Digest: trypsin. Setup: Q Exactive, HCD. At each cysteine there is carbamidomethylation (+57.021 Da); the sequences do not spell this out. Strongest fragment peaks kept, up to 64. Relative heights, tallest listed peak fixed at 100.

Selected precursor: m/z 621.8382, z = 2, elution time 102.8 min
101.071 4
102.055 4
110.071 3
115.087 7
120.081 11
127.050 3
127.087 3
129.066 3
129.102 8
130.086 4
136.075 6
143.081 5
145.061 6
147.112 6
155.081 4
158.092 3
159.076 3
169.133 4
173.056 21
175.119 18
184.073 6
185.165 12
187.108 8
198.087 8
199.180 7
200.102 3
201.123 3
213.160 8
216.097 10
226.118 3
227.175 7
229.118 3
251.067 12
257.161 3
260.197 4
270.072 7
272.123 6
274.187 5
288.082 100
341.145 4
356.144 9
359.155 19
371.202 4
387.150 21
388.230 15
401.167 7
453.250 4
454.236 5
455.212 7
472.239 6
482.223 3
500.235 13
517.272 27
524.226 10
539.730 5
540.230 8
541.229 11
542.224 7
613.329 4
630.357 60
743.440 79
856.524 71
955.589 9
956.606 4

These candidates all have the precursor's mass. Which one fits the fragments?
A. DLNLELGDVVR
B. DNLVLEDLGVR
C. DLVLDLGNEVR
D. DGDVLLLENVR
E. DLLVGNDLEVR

Answer: D (DGDVLLLENVR).

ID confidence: confident
Ions assigned:
288.082  b3
743.440  y6
856.524  y7
630.357  y5
517.272  y4
173.056  b2
387.150  b4
359.155  a4
175.119  y1
388.230  y3
500.235  b5
185.165  internal VL-CO
955.589  y8
213.160  internal VL
227.175  internal LL
270.072  b3-H2O
199.180  internal LL-CO
145.061  a2
272.123  internal GDV
472.239  a5
274.187  y2
102.055  imm(E)
371.202  y3-NH3
158.092  y1-NH3
482.223  b5-H2O
257.161  y2-NH3